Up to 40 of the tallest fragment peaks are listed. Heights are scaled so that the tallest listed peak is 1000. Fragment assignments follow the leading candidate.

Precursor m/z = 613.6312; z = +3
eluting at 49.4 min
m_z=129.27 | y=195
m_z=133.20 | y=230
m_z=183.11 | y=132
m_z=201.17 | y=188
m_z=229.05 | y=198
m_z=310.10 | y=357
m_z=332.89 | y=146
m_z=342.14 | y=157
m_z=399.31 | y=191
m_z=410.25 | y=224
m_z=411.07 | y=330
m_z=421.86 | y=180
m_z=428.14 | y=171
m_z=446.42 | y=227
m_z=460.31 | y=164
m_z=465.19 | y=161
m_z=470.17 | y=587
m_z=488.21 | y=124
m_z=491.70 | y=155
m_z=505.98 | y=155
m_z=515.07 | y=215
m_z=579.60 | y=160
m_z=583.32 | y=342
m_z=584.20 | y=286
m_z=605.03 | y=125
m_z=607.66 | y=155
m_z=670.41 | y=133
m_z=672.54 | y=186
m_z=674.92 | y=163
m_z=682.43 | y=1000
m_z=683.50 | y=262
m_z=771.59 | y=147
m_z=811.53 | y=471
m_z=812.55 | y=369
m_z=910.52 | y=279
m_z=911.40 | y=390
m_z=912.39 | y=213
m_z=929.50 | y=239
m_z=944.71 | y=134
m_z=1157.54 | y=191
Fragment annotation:
310.10 y(2)
470.17 y(3)
583.32 y(4)
811.53 y(6)
910.52 y(7)
672.54 y(11)^2+
399.31 b(3)
421.86 b(7)^2+
929.50 b(8)
465.19 b(8)^2+
515.07 b(9)^2+
911.40 b(8)-H2O
505.98 b(9)-H2O^2+
579.60 y(9)^2+ or b(10)^2+
682.43 y(5) or b(6)
1157.54 y(9) or b(10)
607.66 parent-H2O^3+
912.39 b(8)-H2O 13C
Possible sequences:
1. ERIPADC(+57.02)SVEVIC(+57.02)YK (confident, 99%)
Molecular formula: C78H127N21O26S2
Monoisotopic mass: 1837.8703 Da
Precursor mass error: +0.8 ppm
Intensity explained: 56%
Taxon: Methylorubrum extorquens
Precursor neutral mass: 1837.872 Da

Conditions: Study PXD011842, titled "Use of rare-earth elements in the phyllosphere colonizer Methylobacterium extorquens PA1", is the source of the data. Sample species: Methylorubrum extorquens PA1. The digestion used trypsin. Spectra were recorded on Orbitrap Fusion using HCD fragmentation. Fragment m/z values are accurate only to about 0.5.